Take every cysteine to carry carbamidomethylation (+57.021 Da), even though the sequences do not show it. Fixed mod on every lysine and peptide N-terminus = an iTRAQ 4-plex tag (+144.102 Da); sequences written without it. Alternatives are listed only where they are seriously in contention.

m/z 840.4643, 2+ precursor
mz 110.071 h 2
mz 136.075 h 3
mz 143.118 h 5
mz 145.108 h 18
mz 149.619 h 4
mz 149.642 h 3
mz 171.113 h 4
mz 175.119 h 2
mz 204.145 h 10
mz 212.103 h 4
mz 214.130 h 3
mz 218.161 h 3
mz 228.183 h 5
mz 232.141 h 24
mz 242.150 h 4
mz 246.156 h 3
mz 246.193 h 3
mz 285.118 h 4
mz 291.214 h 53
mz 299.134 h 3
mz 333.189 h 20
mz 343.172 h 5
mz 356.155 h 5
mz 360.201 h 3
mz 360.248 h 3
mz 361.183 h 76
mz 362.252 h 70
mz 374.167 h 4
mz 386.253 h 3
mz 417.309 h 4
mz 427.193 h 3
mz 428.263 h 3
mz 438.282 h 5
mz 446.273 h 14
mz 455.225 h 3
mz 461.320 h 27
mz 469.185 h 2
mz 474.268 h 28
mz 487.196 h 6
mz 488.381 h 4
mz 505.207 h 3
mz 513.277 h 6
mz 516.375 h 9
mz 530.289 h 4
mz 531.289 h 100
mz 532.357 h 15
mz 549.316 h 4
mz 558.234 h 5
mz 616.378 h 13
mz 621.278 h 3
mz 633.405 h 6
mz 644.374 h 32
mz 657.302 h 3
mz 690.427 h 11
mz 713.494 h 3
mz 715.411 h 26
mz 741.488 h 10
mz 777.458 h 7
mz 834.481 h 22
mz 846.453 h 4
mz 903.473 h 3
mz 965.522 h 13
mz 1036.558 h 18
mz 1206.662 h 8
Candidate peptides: {"SEIGIAMGSGTAVAK": "99%"}
Mods: only the fixed ones
Elemental formula: C66[13C]6H126N18[15N]2O23S
Theoretical neutral mass: 1678.9167 Da
Precursor mass error: -1.6 ppm
Matched intensity: 83%
Cleavages seen: 14 of 14
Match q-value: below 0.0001
Organism: Mus musculus
Observed mass: 1678.914 Da
Stretches of unproven order: none
Annotation:
ion	m/z
internal IG-CO	143.118
cleaved tag	145.108
internal IG	171.113
a1	204.145
b1	232.141
internal GIA	242.150
y1	291.214
a2	333.189
b2-H2O	343.172
b2	361.183
y2	362.252
a3	446.273
y3	461.320
b3	474.268
b4-H2O	513.277
b4	531.289
y4	532.357
y5-NH3	616.378
y5	633.405
b5	644.374
y6	690.427
b6	715.411
y7	777.458
y8	834.481
b7	846.453
b8	903.473
y9	965.522
y10	1036.558
y12	1206.662

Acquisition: This one is from Mus musculus. Conditions of this sample: material: sperm; itraq mix: Cmtm4 knockout and wild type. For digestion, trypsin was used. Instrument = Q Exactive.